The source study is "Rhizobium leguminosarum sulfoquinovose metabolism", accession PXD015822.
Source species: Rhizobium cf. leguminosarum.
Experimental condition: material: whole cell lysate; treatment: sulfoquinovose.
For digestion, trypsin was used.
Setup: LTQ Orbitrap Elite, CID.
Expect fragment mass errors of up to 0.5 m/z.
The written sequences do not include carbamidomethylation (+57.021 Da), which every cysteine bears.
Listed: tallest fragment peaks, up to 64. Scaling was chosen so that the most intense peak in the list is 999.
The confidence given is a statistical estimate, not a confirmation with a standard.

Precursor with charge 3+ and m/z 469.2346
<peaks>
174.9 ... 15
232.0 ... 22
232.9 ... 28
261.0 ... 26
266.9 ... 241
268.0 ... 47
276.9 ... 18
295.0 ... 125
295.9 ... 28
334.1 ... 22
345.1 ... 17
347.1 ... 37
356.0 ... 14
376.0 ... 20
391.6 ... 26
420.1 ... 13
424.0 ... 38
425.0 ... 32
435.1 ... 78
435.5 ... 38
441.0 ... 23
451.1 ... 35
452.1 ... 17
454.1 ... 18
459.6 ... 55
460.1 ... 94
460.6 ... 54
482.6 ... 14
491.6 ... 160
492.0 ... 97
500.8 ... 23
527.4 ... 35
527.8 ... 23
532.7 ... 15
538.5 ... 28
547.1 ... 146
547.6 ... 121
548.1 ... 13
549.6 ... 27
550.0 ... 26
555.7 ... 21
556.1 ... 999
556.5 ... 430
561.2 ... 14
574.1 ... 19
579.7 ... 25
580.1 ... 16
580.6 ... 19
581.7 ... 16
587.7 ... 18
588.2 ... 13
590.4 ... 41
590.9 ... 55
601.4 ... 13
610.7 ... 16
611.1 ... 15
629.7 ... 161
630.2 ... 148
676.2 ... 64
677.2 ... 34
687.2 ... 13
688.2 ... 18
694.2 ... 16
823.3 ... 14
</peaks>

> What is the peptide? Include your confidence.
1. FFELSDNQLHR - 0.99

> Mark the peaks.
{"a2+": 266.9, "b2+": 295.0, "y5++": 334.1, "y6++": 391.6, "b3+": 424.0, "y7++": 435.1, "y8++": 492.0, "y9-H2O++": 547.1, "y9++": 556.1, "y10++": 629.7}